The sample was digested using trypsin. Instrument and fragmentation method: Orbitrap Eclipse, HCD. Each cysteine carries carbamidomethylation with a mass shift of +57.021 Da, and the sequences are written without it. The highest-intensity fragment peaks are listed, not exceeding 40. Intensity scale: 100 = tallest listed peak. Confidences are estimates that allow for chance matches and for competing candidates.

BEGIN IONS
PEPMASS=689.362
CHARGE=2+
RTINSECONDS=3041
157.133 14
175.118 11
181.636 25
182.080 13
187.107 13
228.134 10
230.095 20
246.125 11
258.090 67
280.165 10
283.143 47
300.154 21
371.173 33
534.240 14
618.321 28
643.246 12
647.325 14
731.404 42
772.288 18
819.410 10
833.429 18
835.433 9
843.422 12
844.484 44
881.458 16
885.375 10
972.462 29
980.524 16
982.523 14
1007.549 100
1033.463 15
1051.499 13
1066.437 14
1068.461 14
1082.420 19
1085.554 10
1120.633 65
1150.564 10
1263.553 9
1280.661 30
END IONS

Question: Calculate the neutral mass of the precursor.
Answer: 1376.709 Da [(m/z − 1.00728) × 2].

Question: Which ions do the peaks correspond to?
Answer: y1 +R 175.12; y5 618.32; y6 +I 731.40; y7 +L 844.48; y8 +Y 1007.55; y9 +I 1120.63; y10 +C 1280.66; b2 +PC 258.09; b3 +I 371.17; b4 +Y 534.24; b5 +L 647.33; a2 230.10; internal-IN 228.13

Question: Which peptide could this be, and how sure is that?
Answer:
* PCIYLINLSER (99%)

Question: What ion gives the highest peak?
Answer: Assignment for m/z 1007.549: y8, i.e. the last 8 residues (YLINLSER), charge 1+.